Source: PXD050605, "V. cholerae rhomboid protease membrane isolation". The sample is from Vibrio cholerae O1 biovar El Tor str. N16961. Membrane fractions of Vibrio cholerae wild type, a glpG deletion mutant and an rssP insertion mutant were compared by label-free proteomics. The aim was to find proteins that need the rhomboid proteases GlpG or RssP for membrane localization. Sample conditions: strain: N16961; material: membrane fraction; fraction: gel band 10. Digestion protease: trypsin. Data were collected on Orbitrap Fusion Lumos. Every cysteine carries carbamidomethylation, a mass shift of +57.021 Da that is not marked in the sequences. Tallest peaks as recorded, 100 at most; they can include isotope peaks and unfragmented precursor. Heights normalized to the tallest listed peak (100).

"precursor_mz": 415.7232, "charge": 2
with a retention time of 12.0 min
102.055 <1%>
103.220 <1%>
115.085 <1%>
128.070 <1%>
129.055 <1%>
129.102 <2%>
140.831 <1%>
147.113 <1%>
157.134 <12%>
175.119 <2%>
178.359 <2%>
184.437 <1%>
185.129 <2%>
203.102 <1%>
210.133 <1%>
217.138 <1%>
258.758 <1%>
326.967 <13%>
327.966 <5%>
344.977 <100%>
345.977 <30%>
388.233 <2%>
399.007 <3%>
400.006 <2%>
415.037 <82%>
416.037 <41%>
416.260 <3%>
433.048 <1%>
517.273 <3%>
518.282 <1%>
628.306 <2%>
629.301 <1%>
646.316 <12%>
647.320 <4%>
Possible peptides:
1) AIEEVNR (good, 95%)
Molecular formula: C34H59N11O13
Calculated mass: 829.4294 Da
Share of listed intensity explained: 12%
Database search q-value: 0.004
Protein match: Phosphoserine aminotransferase (serC, Q9KSU7)
Measured neutral mass: 829.432 Da
Peaks accounted for: 102.055 imm E | 157.134 a(2) | 175.119 y(1) | 185.129 b(2) | 388.233 y(3) | 517.273 y(4) | 628.306 y(5)-H2O | 646.316 y(5) | 647.320 y(5) 13C